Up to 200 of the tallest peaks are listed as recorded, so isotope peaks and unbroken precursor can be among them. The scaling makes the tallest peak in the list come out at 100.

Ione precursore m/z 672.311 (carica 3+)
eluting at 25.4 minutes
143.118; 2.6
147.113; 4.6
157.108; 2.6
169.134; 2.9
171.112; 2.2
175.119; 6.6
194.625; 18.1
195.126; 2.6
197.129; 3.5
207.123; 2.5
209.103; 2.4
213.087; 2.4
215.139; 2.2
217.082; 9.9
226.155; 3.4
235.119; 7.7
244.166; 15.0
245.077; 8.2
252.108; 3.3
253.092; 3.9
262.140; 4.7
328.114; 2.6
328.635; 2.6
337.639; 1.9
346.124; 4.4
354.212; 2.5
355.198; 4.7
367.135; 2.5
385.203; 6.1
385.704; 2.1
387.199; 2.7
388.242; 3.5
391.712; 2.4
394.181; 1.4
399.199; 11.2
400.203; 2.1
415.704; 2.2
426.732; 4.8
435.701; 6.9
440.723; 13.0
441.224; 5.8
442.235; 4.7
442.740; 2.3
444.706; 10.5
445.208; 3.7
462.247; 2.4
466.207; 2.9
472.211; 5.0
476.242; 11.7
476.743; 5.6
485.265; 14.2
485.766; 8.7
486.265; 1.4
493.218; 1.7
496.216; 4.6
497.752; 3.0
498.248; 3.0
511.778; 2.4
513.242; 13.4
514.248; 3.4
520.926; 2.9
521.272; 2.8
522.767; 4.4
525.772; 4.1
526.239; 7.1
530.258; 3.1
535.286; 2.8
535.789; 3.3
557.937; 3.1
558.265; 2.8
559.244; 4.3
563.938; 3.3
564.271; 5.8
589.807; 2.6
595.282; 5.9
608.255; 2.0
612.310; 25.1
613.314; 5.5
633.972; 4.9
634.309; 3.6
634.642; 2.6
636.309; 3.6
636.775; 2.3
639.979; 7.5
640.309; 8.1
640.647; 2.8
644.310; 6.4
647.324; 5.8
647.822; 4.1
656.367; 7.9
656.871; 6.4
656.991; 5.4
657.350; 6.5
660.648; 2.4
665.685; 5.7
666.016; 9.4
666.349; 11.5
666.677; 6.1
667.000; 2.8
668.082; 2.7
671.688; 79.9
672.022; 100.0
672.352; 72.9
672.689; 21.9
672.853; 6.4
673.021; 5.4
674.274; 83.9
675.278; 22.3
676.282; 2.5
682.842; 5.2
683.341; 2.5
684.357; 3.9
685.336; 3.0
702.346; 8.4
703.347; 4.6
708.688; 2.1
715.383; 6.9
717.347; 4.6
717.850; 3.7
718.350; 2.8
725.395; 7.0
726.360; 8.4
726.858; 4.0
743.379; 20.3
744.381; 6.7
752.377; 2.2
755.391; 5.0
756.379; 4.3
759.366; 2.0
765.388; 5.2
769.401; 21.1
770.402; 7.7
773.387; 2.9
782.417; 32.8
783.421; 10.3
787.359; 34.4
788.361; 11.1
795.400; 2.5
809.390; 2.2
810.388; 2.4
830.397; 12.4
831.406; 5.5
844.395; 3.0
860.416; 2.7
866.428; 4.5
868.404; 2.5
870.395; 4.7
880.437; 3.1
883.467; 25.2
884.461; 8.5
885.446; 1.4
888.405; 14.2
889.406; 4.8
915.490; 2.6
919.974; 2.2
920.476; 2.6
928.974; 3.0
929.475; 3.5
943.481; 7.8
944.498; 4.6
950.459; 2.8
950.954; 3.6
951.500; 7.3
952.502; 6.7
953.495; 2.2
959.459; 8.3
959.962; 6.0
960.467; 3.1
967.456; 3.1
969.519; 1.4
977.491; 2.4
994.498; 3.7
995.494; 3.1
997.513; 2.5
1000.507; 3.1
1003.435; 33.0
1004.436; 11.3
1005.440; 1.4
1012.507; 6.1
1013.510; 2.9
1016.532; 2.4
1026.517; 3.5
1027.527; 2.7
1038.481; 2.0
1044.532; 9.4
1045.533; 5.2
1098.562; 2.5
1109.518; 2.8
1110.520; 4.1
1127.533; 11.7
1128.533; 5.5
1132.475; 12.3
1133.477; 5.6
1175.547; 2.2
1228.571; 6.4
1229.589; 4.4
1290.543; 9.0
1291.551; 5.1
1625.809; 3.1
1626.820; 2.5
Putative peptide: RGEESDITDETGIVNHDK
Confidence: 0.90
Other contenders: none in contention
PTMs: none | Elemental formula: C81H131N25O35 | Backbone bonds with an ion: 14 of 17 | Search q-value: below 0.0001 | Organism: Frankia alni | Neutral mass: 2013.911 Da
Annotated peaks: 674.274 -> b6, 787.359 -> b7, 1003.435 -> b9, 782.417 -> y7, 883.467 -> y8, 612.310 -> y5, 675.278 -> b6 13C, 888.405 -> b8, 513.242 -> y4, 1132.475 -> b10, 1127.533 -> y10, 1004.436 -> b9 13C, 399.199 -> y3, 788.361 -> b7 13C, 444.706 -> b8++, 783.421 -> y7 13C, 217.082 -> internal-ES, 1290.543 -> b12, 245.077 -> internal-DE, 725.395 -> y6, 435.701 -> b8-H2O++, 1228.571 -> y11, 1012.507 -> y9, 595.282 -> y5-NH3, 564.271 -> y10++, 1133.477 -> b10 13C, 1128.533 -> y10 13C, 613.314 -> y5 13C, 765.388 -> y7-NH3, 1291.551 -> b12 13C, 472.211 -> b4, 889.406 -> b8 13C, 262.140 -> y2, 870.395 -> b8-H2O, 442.235 -> y8++, 496.216 -> y4-NH3, 147.113 -> y1, 346.124 -> internal-EES, 559.244 -> b5, 253.092 -> internal-HD, 445.208 -> b8++ 13C, 994.498 -> y9-H2O, 197.129 -> internal-IT-H2O, 514.248 -> y4 13C, 252.108 -> internal-NH, 995.494 -> y9-H2O 13C, 497.752 -> y9-H2O++, 1013.510 -> y9 13C, 466.207 -> internal-VNHD, 1109.518 -> y10-H2O, 860.416 -> a8, 328.114 -> internal-EES-H2O, 328.635 -> b6-H2O++, 143.118 -> internal-GI-CO, 367.135 -> internal-NHD, 868.404 -> b16-H2O++, 676.282 -> b6 13C2, 391.712 -> y7++, 636.775 -> b12-H2O++, 442.740 -> y8++ 13C, 215.139 -> internal-IT, 171.112 -> internal-GI, 400.203 -> y3 13C, 759.366 -> a7, 608.255 -> b11-H2O++, 337.639 -> b6++, 493.218 -> b9-H2O++, 394.181 -> b7++, 1005.440 -> b9 13C2

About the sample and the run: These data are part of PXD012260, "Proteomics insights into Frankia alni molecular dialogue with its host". Biological source: Frankia alni ACN14a. Sample conditions: strain: ACN14a. Digested with trypsin. Which instrument? Q Exactive.